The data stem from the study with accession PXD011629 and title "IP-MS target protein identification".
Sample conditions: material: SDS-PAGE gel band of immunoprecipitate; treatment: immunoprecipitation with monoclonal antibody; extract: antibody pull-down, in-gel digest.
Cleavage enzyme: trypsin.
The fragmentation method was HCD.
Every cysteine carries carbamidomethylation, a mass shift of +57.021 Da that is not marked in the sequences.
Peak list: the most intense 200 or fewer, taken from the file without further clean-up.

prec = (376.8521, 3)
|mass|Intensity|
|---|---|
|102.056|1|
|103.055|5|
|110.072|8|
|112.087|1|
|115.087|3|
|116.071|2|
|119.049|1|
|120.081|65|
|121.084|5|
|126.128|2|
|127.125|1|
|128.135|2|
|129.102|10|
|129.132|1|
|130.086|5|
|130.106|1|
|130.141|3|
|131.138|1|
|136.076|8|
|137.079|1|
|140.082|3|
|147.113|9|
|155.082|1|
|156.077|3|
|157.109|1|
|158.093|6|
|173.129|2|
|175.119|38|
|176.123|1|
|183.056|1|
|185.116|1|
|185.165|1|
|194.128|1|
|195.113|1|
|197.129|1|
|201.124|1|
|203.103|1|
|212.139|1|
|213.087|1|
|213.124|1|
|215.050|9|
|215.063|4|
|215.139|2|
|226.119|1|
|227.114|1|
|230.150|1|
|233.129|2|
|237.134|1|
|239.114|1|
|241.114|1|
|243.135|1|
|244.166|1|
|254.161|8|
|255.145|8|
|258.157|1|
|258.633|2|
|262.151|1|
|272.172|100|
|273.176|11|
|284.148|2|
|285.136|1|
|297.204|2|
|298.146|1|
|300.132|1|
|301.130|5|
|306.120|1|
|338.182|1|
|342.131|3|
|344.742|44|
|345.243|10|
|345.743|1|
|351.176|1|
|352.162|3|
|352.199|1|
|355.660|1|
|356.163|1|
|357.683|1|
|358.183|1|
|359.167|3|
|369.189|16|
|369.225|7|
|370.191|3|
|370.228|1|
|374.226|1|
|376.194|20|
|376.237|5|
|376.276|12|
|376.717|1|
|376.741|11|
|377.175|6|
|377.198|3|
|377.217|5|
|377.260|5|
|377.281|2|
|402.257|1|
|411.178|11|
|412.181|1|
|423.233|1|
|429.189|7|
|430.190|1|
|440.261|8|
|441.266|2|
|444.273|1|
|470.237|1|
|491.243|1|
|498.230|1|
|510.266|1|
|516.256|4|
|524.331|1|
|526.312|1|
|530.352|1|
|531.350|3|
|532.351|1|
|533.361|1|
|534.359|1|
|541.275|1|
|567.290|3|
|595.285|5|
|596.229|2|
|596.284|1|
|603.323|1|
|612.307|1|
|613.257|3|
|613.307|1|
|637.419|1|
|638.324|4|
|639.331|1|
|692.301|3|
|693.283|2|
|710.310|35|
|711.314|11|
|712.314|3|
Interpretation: SAGLHEDFPR (prob. 40%)
Measured neutral mass: 1127.534 Da
Peaks accounted for: [(272.172, "y2"), (120.081, "imm. F"), (175.119, "y1"), (710.310, "b7"), (711.314, "b7 isotope"), (273.176, "y2 isotope"), (254.161, "y2-H2O"), (110.072, "imm. H"), (255.145, "y2-NH3"), (429.189, "b8(2+)"), (158.093, "y1-NH3"), (121.084, "imm. F isotope"), (595.285, "b6"), (516.256, "y4-H2O"), (712.314, "b7 2nd isotope"), (567.290, "a6"), (692.301, "b7-H2O"), (258.633, "y4-H2O(2+)"), (355.660, "b7(2+)"), (596.284, "b6 isotope"), (112.087, "imm. R-NH3"), (102.056, "imm. E"), (176.123, "y1 isotope"), (157.109, "y1-H2O"), (356.163, "b7(2+) isotope"), (298.146, "b6(2+)")]